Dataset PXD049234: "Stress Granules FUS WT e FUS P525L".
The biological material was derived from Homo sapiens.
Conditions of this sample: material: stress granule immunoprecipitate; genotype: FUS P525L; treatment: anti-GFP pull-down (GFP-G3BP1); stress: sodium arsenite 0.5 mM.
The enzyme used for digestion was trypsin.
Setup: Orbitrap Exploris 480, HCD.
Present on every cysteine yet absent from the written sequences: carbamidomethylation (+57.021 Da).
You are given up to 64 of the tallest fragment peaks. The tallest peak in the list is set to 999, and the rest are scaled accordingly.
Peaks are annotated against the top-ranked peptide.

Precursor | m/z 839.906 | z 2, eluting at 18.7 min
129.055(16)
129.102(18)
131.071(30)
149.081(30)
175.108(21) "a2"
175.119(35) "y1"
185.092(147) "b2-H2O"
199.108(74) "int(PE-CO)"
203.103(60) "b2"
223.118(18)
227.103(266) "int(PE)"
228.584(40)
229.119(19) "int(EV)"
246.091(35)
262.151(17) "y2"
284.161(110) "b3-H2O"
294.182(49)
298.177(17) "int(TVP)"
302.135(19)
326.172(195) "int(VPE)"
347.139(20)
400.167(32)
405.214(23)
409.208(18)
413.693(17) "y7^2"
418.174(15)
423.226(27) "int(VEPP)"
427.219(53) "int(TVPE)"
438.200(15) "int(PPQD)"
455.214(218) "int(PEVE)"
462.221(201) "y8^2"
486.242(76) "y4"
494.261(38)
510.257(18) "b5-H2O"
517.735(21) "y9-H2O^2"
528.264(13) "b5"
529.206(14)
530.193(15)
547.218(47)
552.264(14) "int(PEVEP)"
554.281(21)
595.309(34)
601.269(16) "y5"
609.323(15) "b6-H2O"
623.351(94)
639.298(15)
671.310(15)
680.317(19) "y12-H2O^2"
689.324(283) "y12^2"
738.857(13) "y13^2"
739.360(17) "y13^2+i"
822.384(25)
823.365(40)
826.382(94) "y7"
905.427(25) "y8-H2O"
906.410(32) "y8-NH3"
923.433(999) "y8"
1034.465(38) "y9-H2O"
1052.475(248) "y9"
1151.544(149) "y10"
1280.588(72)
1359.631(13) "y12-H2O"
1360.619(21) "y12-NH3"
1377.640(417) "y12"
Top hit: TTVPEVEPPQDSHSR (confident)
Modifications: none | Theoretical neutral mass: 1677.7958 Da | Matched intensity: 84% | Cleavages seen: 10 of 14 | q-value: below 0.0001 | From protein: Peripherin (PRPH, P41219) | Location: 421-435 | Organism: Homo sapiens